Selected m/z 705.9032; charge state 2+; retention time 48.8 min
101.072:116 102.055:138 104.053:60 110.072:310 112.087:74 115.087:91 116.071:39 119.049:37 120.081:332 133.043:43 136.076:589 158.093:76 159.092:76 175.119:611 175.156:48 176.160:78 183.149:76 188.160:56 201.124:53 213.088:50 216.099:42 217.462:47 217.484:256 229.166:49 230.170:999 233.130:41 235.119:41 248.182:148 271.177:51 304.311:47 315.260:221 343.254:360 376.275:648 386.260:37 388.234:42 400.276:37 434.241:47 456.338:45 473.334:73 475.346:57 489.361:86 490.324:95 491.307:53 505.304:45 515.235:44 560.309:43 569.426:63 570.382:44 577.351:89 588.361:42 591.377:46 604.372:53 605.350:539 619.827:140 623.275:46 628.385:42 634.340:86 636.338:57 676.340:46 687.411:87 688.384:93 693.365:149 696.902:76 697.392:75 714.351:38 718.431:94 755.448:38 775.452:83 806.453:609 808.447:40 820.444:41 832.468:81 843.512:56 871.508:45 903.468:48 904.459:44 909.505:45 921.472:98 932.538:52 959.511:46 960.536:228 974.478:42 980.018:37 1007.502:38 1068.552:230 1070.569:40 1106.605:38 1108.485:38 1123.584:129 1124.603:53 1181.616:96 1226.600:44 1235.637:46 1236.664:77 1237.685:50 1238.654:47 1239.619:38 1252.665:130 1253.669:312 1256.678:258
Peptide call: [TMT6plex]-LFDLGGQYLR
Certainty: near certain
Molecular formula: C63[13C]4H104N15[15N]O17; Monoisotopic mass: 1409.7870 Da; Intensity explained: 54%; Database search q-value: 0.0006; Protein: Poly(U)-binding-splicing factor PUF60 (Puf60, Q9WV25); Species: Rattus norvegicus; Residues the ladder does not order: none
Fragment assignments: 101.072: imm. Q, 112.087: imm. R-NH3, 120.081: imm. F, 136.076: imm. Y, 158.093: y1-NH3, 175.119: y1, 230.170: intact tag, 271.177: y2-NH3, 315.260: a1, 343.254: b1, 434.241: y3-NH3, 490.324: b2, 577.351: a3, 605.350: b3, 636.338: y5, 676.340: y6-NH3, 693.365: y6, 696.902: parent-H2O++, 697.392: parent-NH3++, 718.431: b4, 775.452: b5, 806.453: y7, 832.468: b6, 903.468: y8-H2O, 904.459: y8-NH3, 921.472: y8, 932.538: a7, 960.536: b7, 1068.552: y9, 1123.584: b8, 1236.664: b9

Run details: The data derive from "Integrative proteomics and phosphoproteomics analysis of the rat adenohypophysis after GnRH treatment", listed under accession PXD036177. Source organism: Rattus norvegicus. Digested with trypsin. Instrument: Q Exactive HF; fragmentation: HCD.